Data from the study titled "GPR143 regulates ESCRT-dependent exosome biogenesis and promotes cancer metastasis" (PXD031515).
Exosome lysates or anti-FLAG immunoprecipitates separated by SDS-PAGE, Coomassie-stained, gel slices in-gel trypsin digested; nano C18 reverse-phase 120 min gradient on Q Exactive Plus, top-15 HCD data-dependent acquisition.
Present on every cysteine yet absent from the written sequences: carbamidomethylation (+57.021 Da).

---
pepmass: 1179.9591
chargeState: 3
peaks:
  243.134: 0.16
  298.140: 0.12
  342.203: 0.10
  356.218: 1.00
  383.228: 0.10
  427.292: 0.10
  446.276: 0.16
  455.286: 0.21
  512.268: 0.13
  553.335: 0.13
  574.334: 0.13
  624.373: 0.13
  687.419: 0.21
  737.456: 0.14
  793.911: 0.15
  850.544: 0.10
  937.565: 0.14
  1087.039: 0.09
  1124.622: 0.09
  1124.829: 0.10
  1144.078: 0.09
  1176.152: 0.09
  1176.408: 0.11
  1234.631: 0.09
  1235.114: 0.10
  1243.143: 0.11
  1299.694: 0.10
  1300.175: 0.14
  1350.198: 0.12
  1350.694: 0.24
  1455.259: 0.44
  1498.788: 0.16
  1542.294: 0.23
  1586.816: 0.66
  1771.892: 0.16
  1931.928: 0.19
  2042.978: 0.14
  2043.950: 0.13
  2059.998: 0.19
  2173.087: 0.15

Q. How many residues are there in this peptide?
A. Its length is 30 residues.

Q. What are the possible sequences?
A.
1. LIEVSSPITLQALIQCGQPQCYTHILQWLK (0.98)

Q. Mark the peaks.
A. 243.134 = internal IE, 342.203 = internal IEV, 356.218 = b3, 427.292 = a4, 446.276 = y3, 455.286 = b4, 553.335 = internal PITLQ, 574.334 = y4, 624.373 = internal PITLQA, 687.419 = y5, 793.911 = y12²⁺, 937.565 = y7, 1087.039 = y17²⁺, 1350.198 = y22²⁺, 1350.694 = y22²⁺+i, 1455.259 = y24²⁺, 1498.788 = y25²⁺, 1542.294 = y26²⁺, 1586.816 = y12, 1771.892 = y14, 1931.928 = y15, 2059.998 = y16, 2173.087 = y17

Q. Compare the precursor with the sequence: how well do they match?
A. The computed m/z is 1179.9581; the error is therefore +0.9 ppm.

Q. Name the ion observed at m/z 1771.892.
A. Ion y14 is the peak at m/z 1771.892: the last 14 residues (GQPQCYTHILQWLK), charge 1+.

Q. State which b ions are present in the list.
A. b3 and b4.